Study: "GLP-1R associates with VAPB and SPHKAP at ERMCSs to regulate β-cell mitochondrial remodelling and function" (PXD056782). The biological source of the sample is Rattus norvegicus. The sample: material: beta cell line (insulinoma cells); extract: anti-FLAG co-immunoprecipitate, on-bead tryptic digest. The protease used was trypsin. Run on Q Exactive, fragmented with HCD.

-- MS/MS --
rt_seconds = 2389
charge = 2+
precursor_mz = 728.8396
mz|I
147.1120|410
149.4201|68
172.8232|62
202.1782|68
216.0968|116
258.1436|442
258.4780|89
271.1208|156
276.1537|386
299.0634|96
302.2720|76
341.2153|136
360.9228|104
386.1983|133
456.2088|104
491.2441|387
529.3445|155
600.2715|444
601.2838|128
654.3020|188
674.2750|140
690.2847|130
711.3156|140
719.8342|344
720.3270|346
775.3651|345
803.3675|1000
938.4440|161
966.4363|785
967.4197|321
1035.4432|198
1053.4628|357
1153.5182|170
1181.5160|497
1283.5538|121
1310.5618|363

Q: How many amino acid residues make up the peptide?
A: 12 amino acid residues.

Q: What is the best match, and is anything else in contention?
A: {"MREESGLYSQEK": "99%"}

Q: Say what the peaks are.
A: 147.1120 is y1 | 216.0968 is internal SQ | 258.1436 is y2-H2O | 271.1208 is b2-NH3 | 276.1537 is y2 | 386.1983 is y3-H2O | 491.2441 is y4 | 654.3020 is y5 | 690.2847 is b6 | 719.8342 is parent-H2O²⁺ | 720.3270 is parent-NH3²⁺ | 803.3675 is b7 | 966.4363 is b8 | 1035.4432 is b9-H2O | 1053.4628 is b9 | 1153.5182 is a10 | 1181.5160 is b10 | 1310.5618 is b11

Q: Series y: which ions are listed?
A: y1, y2, y4 and y5.

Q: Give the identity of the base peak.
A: The peak at m/z 803.3675 is assigned to b7, which represents the first 7 residues (MREESGL), charge 1+.

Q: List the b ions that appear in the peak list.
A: b6, b7, b8, b9, b10 and b11.